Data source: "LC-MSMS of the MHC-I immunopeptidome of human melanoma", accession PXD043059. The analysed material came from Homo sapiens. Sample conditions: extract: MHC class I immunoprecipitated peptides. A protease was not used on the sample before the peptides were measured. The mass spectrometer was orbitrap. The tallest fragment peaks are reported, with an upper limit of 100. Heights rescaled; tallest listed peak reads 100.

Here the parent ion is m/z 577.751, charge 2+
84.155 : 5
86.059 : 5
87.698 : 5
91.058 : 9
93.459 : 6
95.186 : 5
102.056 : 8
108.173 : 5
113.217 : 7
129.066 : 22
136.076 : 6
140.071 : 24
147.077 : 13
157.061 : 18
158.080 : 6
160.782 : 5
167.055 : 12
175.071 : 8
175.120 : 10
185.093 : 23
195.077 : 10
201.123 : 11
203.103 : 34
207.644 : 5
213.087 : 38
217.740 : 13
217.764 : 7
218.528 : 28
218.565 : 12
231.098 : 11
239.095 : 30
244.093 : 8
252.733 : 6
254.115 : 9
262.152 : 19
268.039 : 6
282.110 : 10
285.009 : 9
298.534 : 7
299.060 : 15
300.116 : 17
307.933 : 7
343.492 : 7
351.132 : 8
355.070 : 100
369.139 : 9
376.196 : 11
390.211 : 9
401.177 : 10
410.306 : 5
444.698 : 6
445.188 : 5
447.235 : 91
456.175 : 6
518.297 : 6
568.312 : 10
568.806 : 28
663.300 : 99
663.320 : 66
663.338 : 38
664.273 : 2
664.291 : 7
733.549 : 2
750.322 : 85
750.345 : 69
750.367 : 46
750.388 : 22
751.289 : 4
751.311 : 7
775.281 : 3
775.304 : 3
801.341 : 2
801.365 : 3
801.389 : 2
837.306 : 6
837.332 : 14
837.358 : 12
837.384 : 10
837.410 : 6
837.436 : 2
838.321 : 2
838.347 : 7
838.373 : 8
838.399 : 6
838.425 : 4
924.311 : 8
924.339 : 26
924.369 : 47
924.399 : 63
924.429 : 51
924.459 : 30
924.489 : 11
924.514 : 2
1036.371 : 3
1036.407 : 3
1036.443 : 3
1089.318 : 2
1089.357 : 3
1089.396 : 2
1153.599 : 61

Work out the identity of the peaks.
175.120	y1+ +R
262.152	y2+ +S
376.196	y3+ +N
447.235	y4+ +A
663.300	y6+ +SE
750.345	y7+ +S
837.358	y8+ +S
924.399	y9+ +S
231.098	b2+ +ET
213.087	b2-H2O+
300.116	b3-H2O+
102.056	a1+
203.103	a2+

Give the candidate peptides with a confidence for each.
- ETSSSSEANSR: 99%

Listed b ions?
b2.